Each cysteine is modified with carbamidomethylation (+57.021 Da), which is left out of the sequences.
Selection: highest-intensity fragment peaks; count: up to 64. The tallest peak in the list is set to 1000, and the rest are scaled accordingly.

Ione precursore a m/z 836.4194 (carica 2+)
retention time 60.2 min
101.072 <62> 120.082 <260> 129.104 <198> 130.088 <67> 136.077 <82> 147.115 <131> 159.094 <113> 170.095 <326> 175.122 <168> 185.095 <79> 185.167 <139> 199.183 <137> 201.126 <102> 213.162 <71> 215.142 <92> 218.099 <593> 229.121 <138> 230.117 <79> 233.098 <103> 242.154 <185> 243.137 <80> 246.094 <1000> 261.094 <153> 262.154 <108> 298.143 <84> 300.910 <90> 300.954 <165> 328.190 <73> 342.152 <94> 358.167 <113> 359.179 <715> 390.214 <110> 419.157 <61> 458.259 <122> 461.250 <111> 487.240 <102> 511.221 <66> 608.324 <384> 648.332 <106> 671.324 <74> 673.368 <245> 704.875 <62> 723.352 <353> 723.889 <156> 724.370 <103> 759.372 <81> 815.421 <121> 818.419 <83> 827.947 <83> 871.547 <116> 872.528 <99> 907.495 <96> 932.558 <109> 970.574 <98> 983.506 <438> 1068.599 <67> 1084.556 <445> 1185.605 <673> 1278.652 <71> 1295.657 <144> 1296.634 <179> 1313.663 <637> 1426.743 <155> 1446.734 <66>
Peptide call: NMIQTTFLDFAQSR
Conf.: 99%
Other possibilities: n/a
Modified residues: none
Chemical formula: C73H114N20O23S
Bonds covered: 11 of 13
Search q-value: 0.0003
Taxon: Carnobacterium maltaromaticum
Residues whose order the peaks leave open: N1-M2, F7-L8
Fragment ions: {"y1": 175.122, "y2": 262.154, "y3": 390.214, "y4": 461.250, "y5": 608.324, "y6": 723.352, "y8": 983.506, "y9": 1084.556, "y10": 1185.605, "y11": 1313.663, "y12": 1426.743, "b2": 246.094, "b3": 359.179, "b4": 487.240, "y7-H2O": 818.419, "y11-H2O": 1295.657, "y11-NH3": 1296.634, "y11-H2O 2+": 648.332, "y12-H2O 2+": 704.875, "b3-NH3": 342.152, "b6-H2O": 671.324, "a2": 218.099, "internal LD-CO": 201.126, "internal LD": 229.121, "internal QT": 230.117, "internal IQ": 242.154, "immonium Q": 101.072, "immonium F": 120.082}

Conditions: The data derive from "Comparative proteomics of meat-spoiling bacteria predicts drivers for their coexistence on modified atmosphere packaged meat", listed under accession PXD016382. Experimental condition: material: bacterial cells; medium: meat simulation medium; time: exponential growth phase. The peptides result from digestion with trypsin. Instrument: Q Exactive HF-X (fragmentation by HCD).